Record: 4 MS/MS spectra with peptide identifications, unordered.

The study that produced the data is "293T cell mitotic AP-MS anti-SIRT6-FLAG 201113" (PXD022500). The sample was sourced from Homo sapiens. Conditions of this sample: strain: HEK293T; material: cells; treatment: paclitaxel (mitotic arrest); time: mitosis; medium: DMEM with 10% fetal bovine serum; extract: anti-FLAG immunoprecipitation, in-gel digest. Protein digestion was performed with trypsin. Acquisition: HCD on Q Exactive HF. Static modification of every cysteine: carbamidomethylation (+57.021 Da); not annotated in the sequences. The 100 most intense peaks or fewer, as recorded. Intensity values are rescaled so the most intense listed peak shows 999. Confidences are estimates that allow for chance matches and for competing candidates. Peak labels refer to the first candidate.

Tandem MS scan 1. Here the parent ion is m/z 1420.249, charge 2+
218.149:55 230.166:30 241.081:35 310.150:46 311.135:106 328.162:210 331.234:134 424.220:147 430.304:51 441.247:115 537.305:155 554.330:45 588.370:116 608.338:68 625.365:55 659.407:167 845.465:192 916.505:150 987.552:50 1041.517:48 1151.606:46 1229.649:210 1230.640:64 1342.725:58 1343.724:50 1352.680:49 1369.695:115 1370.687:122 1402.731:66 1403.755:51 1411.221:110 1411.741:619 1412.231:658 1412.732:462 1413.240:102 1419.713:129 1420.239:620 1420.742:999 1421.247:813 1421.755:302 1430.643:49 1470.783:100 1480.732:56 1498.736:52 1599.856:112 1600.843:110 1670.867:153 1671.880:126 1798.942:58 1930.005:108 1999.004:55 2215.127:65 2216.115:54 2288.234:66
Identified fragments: 218.149 -> y2, 331.234 -> y3, 430.304 -> y4, 588.370 -> y6, 659.407 -> y7, 845.465 -> y9, 916.505 -> y10, 987.552 -> y11, 1229.649 -> y13, 1342.725 -> y14, 1470.783 -> y15, 1599.856 -> y16, 1670.867 -> y17, 1798.942 -> y18, 2215.127 -> y22, 328.162 -> b3, 441.247 -> b4, 554.330 -> b5, 625.365 -> b6, 1041.517 -> b10, 1369.695 -> b13, 310.150 -> b3-H2O, 311.135 -> b3-NH3, 424.220 -> b4-NH3, 537.305 -> b5-NH3, 608.338 -> b6-NH3, 1151.606 -> b11-H2O, 1352.680 -> b13-NH3, 1480.732 -> b14-NH3, 1411.221 -> p-H2O++, 1411.741 -> p-NH3++, 1420.239 -> p++, 1343.724 -> y14 13C, 1370.687 -> b13 13C, 1412.231 -> p-NH3++ 13C, 1412.732 -> p-NH3++ 13C2, 1413.240 -> p-NH3++ 13C3, 1420.742 -> p++ 13C, 1421.247 -> p++ 13C2, 1421.755 -> p++ 13C3, 1671.880 -> y17 13C, 2216.115 -> y22 13C
Likeliest peptide: QAQILASEAEKAEQINQAAGEASAVLAK
Match probability: 99%
Runners-up: none in contention
Elemental formula: C120H203N35O44
Bond coverage: 18 of 27
Organism: Homo sapiens
Residues the ladder does not order: Q1-Q3, S7-E10, N16-Q17, G20-E21, S23-A24, A27-K28

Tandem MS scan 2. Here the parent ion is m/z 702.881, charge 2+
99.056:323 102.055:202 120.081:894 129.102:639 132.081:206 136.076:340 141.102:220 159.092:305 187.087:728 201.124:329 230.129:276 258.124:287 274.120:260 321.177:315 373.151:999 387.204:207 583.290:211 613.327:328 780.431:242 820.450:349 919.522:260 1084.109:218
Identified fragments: 321.177 -> y3, 820.450 -> y7, 919.522 -> y8, 258.124 -> b2, 373.151 -> b3, 129.102 -> y1-H2O, 230.129 -> a2, 387.204 -> internal SWI, 159.092 -> imm. W
Likeliest peptide: AWDLVSWILSSK
Match probability: 90%
Runners-up: none in contention
Elemental formula: C67H101N15O18
Bond coverage: 5 of 11
Organism: Homo sapiens
Residues the ladder does not order: A1-W2, S6-L9, S10-K12

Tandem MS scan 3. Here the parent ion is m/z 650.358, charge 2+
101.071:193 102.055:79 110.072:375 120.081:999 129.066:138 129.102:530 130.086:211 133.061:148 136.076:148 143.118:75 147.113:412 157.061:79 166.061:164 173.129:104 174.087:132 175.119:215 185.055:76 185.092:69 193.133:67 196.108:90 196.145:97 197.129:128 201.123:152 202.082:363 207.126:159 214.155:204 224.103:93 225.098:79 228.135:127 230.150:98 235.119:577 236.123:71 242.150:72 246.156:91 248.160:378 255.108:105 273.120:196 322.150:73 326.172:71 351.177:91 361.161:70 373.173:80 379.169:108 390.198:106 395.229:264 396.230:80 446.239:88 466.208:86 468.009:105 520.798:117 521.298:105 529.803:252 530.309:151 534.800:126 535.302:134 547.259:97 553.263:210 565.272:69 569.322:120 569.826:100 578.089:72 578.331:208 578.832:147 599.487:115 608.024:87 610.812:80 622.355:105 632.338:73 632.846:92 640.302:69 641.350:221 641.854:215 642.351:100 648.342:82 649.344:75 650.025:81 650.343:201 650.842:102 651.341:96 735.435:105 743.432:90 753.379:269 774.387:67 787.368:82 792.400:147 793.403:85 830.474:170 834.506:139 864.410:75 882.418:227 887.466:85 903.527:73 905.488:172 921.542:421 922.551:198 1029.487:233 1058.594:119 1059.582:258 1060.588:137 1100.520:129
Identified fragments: 147.113 -> y1, 248.160 -> y2, 395.229 -> y3, 622.355 -> y5, 735.435 -> y6, 834.506 -> y7, 921.542 -> y8, 1058.594 -> y9, 529.803 -> y9++, 578.331 -> y10++, 379.169 -> b4, 466.208 -> b5, 565.272 -> b6, 792.400 -> b8, 905.488 -> b9, 129.102 -> y1-H2O, 130.086 -> y1-NH3, 230.150 -> y2-H2O, 903.527 -> y8-H2O, 520.798 -> y9-H2O++, 569.322 -> y10-H2O++, 224.103 -> b3-H2O, 361.161 -> b4-H2O, 547.259 -> b6-H2O, 774.387 -> b8-H2O, 887.466 -> b9-H2O, 351.177 -> a4, 641.350 -> p-H2O++, 185.092 -> internal SP, 207.126 -> internal PH-CO, 225.098 -> internal HS, 228.135 -> internal IN, 235.119 -> internal PH, 322.150 -> internal SPH, 648.342 -> internal PHSVIN, 110.072 -> imm. H, 120.081 -> imm. F, 236.123 -> internal PH 13C, 396.230 -> y3 13C, 521.298 -> y9-H2O++ 13C, 530.309 -> y9++ 13C, 569.826 -> y10-H2O++ 13C, 578.832 -> y10++ 13C, 641.854 -> p-H2O++ 13C, 642.351 -> p-H2O++ 13C2, 793.403 -> b8 13C, 922.551 -> y8 13C
Likeliest peptide: GSPHSVINIFTK
Match probability: 99%
Runners-up: none in contention
Elemental formula: C59H94N16O17
Bond coverage: 10 of 11
Organism: Homo sapiens
Residues the ladder does not order: G1-S2

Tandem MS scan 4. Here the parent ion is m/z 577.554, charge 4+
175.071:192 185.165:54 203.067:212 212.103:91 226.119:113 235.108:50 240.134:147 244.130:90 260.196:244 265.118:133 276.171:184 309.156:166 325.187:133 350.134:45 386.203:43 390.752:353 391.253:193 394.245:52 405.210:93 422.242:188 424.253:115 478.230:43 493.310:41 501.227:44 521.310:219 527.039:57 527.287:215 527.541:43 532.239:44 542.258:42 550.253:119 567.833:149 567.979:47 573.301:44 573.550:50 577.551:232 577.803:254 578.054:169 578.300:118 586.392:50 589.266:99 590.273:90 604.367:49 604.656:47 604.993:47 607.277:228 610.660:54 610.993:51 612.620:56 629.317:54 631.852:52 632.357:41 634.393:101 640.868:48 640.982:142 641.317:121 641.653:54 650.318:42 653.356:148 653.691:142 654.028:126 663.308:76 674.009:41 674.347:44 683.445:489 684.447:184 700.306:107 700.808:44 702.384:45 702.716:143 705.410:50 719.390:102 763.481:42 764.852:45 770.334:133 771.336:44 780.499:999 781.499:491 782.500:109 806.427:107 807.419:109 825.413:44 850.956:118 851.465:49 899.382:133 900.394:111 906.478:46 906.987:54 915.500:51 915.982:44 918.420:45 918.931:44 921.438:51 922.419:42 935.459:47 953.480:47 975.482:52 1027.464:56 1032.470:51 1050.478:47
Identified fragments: 260.196 -> y2, 586.392 -> y5, 683.445 -> y6, 780.499 -> y7, 390.752 -> y7++, 640.868 -> y11++, 850.956 -> y14++, 915.500 -> y15++, 610.660 -> y15+++, 653.356 -> y16+++, 702.384 -> y17+++, 527.039 -> y17++++, 203.067 -> b2, 350.134 -> b3, 478.230 -> b4, 607.277 -> b5, 770.334 -> b6, 899.382 -> b7, 1027.464 -> b8, 700.306 -> b11++, 542.258 -> b13+++, 918.420 -> b15++, 612.620 -> b15+++, 650.318 -> b16+++, 763.481 -> y7-NH3, 567.833 -> y10-NH3++, 631.852 -> y11-H2O++, 906.478 -> y15-H2O++, 589.266 -> b5-H2O, 175.071 -> a2, 573.301 -> p-NH3++++, 577.551 -> p++++, 212.103 -> internal PN, 244.130 -> internal DK, 276.171 -> internal FK, 309.156 -> internal PPN, 325.187 -> internal PNL, 386.203 -> internal KEQ, 405.210 -> internal FKE, 422.242 -> internal PPNL, 424.253 -> internal PNLV, 501.227 -> internal KEQD, 521.310 -> internal PPNLV, 550.253 -> internal KEYE, 634.393 -> internal PPNLVL, 391.253 -> y7++ 13C, 573.550 -> p-NH3++++ 13C, 577.803 -> p++++ 13C, 578.054 -> p++++ 13C2, 578.300 -> p++++ 13C3, 610.993 -> y15+++ 13C, 632.357 -> y11-H2O++ 13C, 653.691 -> y16+++ 13C, 654.028 -> y16+++ 13C2, 684.447 -> y6 13C, 700.808 -> b11++ 13C, 771.336 -> b6 13C, 781.499 -> y7 13C, 782.500 -> y7 13C2, 851.465 -> y14++ 13C, 906.987 -> y15-H2O++ 13C
Likeliest peptide: SDFKEYEKEQDKPPNLVLK
Match probability: 99%
Runners-up: none in contention
Elemental formula: C104H163N25O34
Bond coverage: 14 of 18
Organism: Homo sapiens
Residues the ladder does not order: S1-D2, E9-D11, L18-K19